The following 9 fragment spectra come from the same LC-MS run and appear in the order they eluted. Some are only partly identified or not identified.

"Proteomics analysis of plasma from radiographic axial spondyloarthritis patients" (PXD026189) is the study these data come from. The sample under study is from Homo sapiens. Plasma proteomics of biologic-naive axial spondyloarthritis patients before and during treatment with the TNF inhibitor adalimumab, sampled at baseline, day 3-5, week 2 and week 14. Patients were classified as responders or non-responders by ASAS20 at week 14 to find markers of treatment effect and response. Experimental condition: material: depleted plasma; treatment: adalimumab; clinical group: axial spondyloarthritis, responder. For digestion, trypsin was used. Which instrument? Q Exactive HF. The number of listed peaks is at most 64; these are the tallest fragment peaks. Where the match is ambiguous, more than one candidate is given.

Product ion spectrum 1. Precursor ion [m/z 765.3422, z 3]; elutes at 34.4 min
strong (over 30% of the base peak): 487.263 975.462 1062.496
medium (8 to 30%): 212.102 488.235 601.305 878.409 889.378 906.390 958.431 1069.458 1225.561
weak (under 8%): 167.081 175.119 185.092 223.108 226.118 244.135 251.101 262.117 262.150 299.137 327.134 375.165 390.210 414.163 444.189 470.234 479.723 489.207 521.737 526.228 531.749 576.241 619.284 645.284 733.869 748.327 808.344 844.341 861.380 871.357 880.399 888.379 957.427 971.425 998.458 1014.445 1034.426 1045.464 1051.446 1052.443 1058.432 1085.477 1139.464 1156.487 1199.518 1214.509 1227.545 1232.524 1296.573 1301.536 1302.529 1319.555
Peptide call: FNKN(+0.98)NEGTYYSPNYNPQSR
Match confidence: 0.45
Alternatives: FNKNN(+0.98)EGTYYSPNYNPQSR, probability 0.45
Peaks accounted for, taking the likeliest candidate: 167.081 int. SP-H2O, 175.119 y1, 185.092 int. SP, 212.102 int. PN, 223.108 int. YS-CO, 226.118 int. PQ, 244.135 y4^2, 251.101 int. YS, 262.117 b2, 262.150 y2, 299.137 int. SPN, 327.134 int. YY, 375.165 int. PNY, 390.210 b3, 414.163 int. YYS, 470.234 y4-NH3, 479.723 y8-NH3^2, 487.263 y4, 488.235 y8^2, 489.207 int. PNYN, 526.228 b9-H2O^2, 531.749 y9^2, 601.305 y5, 619.284 b5, 748.327 b6, 861.380 y7-NH3, 878.409 y7, 888.379 b8-H2O, 889.378 b8-NH3, 906.390 b8, 958.431 y8-NH3, 975.462 y8, 1045.464 y9-NH3, 1051.446 b9-H2O, 1052.443 b9-NH3, 1062.496 y9, 1069.458 b9, 1214.509 b10-H2O, 1225.561 y10, 1232.524 b10, 1301.536 b11-H2O, 1302.529 b11-NH3, 1319.555 b11

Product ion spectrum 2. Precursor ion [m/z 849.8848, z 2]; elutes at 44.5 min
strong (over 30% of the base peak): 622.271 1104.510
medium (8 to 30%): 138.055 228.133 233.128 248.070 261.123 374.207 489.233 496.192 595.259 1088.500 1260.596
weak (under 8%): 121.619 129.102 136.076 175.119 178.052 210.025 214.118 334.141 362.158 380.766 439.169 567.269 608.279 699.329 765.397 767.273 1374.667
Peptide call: DWHGVPGQVDAAM(+31.99)AGR
Match confidence: 0.40
Peaks accounted for: 175.119 y1, 439.169 b3, 496.192 b4, 567.269 a5, 595.259 b5, 608.279 y6, 699.329 y14^2, 1104.510 y11, 1260.596 y13

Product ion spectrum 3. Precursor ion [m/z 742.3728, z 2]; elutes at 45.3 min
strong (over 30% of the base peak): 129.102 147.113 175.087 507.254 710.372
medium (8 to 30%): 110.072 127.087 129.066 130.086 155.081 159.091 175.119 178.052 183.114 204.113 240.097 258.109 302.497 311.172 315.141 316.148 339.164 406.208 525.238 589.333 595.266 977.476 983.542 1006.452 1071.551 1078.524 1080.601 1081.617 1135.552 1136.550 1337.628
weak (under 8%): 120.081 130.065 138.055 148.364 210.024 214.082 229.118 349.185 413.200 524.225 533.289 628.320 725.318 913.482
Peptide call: IDRFM(+15.99)QAVTGW(+15.99)K
Match confidence: 0.40
Peaks accounted for: 120.081 Imm-F, 129.102 y1-H2O, 130.086 y1-NH3, 147.113 y1, 159.091 Imm-W, 229.118 b2, 349.185 y2, 406.208 y3, 507.254 y4, 628.320 y10^2, 710.372 precursor-CH4SO^2, 913.482 b8-CH4SO, 977.476 b8, 1071.551 b10-CH4SO, 1078.524 b9, 1135.552 b10, 1337.628 b11

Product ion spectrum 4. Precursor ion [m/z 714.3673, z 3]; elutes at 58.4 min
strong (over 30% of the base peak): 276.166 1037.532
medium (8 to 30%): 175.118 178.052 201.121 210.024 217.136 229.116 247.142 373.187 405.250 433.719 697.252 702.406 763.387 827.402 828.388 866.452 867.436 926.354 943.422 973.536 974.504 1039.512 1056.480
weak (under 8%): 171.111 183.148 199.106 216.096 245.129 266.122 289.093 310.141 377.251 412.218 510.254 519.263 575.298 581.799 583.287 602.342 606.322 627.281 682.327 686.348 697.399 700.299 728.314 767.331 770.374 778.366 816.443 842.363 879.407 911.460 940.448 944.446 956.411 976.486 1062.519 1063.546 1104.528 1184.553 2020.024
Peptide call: KIYPTVNC(+57.02)QPLGM(+15.99)ISLM(+31.99)K
Match confidence: 0.40
Peaks accounted for: 310.141 y2, 377.251 a3, 405.250 b3, 412.218 int. PTVN, 510.254 y4, 519.263 y9^2, 583.287 y10^2, 606.322 y5-NH3, 686.348 b12^2, 702.406 b6, 770.374 y6, 816.443 b7, 827.402 y7, 973.536 y9-CH4SO, 976.486 b8, 1037.532 y9, 1104.528 b9, 1184.553 b10-NH3

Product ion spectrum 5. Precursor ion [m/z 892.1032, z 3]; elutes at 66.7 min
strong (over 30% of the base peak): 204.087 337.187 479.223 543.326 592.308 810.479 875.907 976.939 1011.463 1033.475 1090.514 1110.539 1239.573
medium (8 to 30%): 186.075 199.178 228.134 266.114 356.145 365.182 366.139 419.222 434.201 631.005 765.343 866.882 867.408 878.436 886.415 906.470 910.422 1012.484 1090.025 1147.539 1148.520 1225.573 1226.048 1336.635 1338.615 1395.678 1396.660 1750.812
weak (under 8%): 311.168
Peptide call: QGPVNLLSDPEQ(+0.98)GVEVTGQ(+0.98)YEREK
Match confidence: 0.80
Peaks accounted for: 228.134 int. NL, 266.114 b3-NH3, 311.168 int. PVN, 356.145 int. PEQ(+0.98), 365.182 b4-NH3, 479.223 b5-NH3, 592.308 b6-NH3, 867.408 y15-NH3^2, 875.907 y15^2, 886.415 precursor-NH3^3, 906.470 b9-H2O, 910.422 y7, 976.939 y17^2, 1011.463 y8, 1033.475 y18^2, 1090.025 y19^2, 1110.539 y9, 1239.573 y10, 1336.635 b13, 1395.678 y12, 1750.812 y15

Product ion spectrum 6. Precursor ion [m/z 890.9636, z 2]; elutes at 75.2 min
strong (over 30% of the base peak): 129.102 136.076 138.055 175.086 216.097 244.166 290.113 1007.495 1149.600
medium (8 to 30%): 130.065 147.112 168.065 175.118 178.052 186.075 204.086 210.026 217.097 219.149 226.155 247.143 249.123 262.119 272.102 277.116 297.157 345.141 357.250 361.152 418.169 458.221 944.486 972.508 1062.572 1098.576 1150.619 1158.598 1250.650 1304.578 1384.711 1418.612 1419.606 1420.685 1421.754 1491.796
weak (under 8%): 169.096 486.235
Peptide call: W(+15.99)SAGLTSSQVDLYIPK
Match confidence: 0.75
Peaks accounted for: 129.102 y1-H2O, 136.076 Imm-Y, 147.112 y1, 175.086 a1, 216.097 int. SQ, 226.155 y2-H2O, 244.166 y2, 262.119 a2, 272.102 b2-H2O, 290.113 b2, 357.250 y3, 361.152 b3, 418.169 b4, 1062.572 y9, 1149.600 y10, 1250.650 y11, 1491.796 y14

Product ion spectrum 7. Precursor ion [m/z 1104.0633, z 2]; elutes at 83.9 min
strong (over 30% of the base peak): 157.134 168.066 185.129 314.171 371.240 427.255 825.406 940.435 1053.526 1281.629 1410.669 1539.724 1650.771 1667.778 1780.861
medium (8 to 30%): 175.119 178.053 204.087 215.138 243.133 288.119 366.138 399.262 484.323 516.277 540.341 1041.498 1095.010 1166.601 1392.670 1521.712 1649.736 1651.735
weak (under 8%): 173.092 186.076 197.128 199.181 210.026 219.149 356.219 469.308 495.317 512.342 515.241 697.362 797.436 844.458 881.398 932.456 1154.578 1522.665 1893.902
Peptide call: ALEILQEEDLIDEDD(-18.01)IPVR
Match confidence: 0.35
Alternatives: ALEILQEEDLIDED(-18.01)DIPVR, probability 0.35; ALEILQEEDLIDE(-18.01)DDIPVR, probability 0.20
Peaks accounted for, taking the likeliest candidate: 157.134 a2, 175.119 y1, 185.129 b2, 197.128 int. PV, 215.138 int. LE-CO, 243.133 int. LE, 314.171 b3, 356.219 int. LEI, 371.240 y3, 399.262 a4, 427.255 b4, 484.323 y4, 512.342 a5, 540.341 b5, 797.436 b7, 825.406 y7, 940.435 y8, 1041.498 b9, 1053.526 y9, 1154.578 b10, 1166.601 y10, 1281.629 y11, 1392.670 y12-H2O, 1410.669 y12, 1521.712 y13-H2O, 1539.724 y13, 1667.778 y14, 1780.861 y15

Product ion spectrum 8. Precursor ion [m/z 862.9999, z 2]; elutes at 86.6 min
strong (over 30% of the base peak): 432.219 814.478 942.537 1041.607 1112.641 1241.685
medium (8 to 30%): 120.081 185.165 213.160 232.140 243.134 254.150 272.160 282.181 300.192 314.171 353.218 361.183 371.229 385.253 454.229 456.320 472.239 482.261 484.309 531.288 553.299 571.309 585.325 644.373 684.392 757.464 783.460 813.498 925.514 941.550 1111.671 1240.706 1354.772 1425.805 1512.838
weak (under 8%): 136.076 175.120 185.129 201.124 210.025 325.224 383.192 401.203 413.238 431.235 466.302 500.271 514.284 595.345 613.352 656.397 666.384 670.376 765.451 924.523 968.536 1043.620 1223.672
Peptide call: VLSALQ(+0.98)AVQGLLVAQ(+0.98)GR
Match confidence: 0.99
Peaks accounted for: 175.120 y1, 185.129 int. AL, 185.165 a2, 201.124 int. LS, 213.160 b2, 232.140 y2, 243.134 int. LQ(+0.98), 254.150 int. LSA-H2O, 272.160 int. LSA, 282.181 b3-H2O, 300.192 b3, 314.171 int. ALQ(+0.98), 353.218 b4-H2O, 361.183 y3, 371.229 b4, 401.203 int. SALQ(+0.98), 413.238 int. LQ(+0.98)AV, 432.219 y4, 456.320 a5, 466.302 b5-H2O, 484.309 b5, 531.288 y5, 595.345 b6-H2O, 613.352 b6, 644.373 y6, 656.397 a7, 666.384 b7-H2O, 684.392 b7, 765.451 b8-H2O, 783.460 b8, 814.478 y8, 925.514 y9-NH3, 942.537 y9, 968.536 b10, 1041.607 y10, 1112.641 y11, 1241.685 y12, 1354.772 y13, 1425.805 y14, 1512.838 y15

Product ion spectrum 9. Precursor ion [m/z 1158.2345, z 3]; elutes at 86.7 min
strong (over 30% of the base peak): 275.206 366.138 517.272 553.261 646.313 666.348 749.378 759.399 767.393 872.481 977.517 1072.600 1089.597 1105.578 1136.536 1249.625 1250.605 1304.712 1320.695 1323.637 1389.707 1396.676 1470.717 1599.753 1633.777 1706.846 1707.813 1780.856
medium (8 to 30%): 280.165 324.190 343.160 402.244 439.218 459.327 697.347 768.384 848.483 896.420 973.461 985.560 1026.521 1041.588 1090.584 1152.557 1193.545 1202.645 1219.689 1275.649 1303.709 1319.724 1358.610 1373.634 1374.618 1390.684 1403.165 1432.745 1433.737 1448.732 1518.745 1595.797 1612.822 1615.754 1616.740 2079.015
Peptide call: Q(+0.98)VLDNLTMEKSDLEMQYETLQEELMALKK selected as M+1
Match confidence: 0.55
Peaks accounted for: 275.206 y2, 324.190 b3-H2O, 343.160 int. LDN, 439.218 b4-H2O, 459.327 y4, 553.261 b5-H2O, 666.348 b6-H2O, 767.393 b7-H2O, 768.384 b7-NH3, 1089.597 y9, 1303.709 y11, 1304.712 y11 isotope, 1358.610 b12-NH3, 1432.745 y12, 1433.737 y12 isotope, 1470.717 b13-H2O, 1595.797 y13, 1599.753 b14-H2O, 1706.846 y14-NH3, 2079.015 y17-H2O